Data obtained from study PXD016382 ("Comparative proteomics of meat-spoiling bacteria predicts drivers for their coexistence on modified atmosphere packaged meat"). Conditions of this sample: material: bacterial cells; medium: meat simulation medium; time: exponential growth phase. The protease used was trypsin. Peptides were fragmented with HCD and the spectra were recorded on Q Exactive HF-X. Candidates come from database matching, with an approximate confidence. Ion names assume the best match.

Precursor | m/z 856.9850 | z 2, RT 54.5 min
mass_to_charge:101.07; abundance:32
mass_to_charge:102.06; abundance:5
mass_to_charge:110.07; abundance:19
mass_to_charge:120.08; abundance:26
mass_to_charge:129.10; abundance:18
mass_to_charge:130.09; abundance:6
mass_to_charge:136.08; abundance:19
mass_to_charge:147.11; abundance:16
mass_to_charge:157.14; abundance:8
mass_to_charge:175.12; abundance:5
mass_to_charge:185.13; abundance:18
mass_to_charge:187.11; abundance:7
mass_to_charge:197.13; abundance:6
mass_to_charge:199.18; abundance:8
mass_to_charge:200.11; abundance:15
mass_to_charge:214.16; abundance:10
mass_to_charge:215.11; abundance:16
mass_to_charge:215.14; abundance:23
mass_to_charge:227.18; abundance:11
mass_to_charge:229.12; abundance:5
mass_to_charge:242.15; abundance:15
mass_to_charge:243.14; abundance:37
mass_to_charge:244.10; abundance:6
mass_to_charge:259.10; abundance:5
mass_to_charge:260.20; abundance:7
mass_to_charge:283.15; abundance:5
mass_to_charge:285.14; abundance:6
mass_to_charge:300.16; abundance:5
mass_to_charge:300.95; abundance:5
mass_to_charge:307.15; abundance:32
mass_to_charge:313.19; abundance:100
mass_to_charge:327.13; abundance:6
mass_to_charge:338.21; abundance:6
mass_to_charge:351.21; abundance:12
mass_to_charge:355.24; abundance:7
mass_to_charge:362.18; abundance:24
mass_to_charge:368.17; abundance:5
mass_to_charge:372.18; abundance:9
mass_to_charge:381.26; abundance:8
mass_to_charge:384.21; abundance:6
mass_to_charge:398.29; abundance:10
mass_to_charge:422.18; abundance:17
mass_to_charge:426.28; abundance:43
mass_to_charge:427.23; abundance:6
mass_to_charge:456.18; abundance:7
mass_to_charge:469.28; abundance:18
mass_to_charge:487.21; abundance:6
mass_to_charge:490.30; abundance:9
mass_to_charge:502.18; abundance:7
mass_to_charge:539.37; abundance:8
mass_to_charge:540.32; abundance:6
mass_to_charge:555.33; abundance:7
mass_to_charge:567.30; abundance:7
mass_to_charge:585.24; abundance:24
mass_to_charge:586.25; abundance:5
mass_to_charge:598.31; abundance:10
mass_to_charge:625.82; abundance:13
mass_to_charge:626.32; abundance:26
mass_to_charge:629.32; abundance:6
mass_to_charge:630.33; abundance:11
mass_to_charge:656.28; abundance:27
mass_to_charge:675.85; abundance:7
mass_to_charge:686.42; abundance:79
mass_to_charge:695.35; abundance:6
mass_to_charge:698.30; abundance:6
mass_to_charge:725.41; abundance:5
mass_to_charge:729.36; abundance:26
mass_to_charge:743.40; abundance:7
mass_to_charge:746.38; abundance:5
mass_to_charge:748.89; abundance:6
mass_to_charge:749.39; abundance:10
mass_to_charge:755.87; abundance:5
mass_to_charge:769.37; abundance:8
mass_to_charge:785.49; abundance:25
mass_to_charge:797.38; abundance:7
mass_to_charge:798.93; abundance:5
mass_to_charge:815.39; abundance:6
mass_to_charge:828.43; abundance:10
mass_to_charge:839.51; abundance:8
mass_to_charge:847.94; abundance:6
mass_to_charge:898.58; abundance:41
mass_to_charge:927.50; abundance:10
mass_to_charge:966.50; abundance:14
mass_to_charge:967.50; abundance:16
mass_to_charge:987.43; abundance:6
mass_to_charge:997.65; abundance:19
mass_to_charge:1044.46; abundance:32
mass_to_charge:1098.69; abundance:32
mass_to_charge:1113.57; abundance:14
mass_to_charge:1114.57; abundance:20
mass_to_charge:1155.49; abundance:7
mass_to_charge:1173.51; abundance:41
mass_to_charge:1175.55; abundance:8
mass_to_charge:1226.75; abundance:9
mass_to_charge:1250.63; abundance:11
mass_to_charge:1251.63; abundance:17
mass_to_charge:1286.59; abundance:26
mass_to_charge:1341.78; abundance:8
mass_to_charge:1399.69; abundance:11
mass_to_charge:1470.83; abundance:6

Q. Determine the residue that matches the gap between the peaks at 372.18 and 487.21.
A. Gap of 115.03 observed, consistent with residue mass 115.03 for aspartate (D).

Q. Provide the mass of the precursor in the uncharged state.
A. Result 1711.955 Da; calc: (m/z − 1.00728) × 2.

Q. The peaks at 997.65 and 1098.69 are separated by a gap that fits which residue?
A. The gap equals 101.04 and corresponds to threonine (T), which has a residue mass of 101.05.

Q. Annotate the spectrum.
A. Imm-E (102.06), y1-H2O+ (129.10), y1-NH3+ (130.09), y1+ (147.11), a2+ (215.14), b2+ (243.14), int. DGA (244.10), y2+ (260.20), b3+ (372.18), int. PVTE (427.23), b4+ (487.21), y4+ (490.30), int. PVTEL (540.32), y6+ (686.42), y7+ (785.49), b8-H2O+ (797.38), b8+ (815.39), y8+ (898.58), y9+ (997.65), y10+ (1098.69), y12+ (1226.75), y13+ (1341.78), y14+ (1470.83)

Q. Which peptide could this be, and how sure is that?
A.
#1 IEEDGATVLVPVTELK | high

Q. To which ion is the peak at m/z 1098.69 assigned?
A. At m/z 1098.69 the ion is y10+, which denotes the last 10 residues (TVLVPVTELK), charge 1+.

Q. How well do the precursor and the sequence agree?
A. The computed m/z is 856.9695; the error is therefore +18.1 ppm.

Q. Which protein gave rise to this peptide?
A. Probable cadmium-transporting ATPase (pfeT, A0A2X0QCM4, Brochothrix thermosphacta), residues 134 to 149 (not unique: other genes encoding it, 1).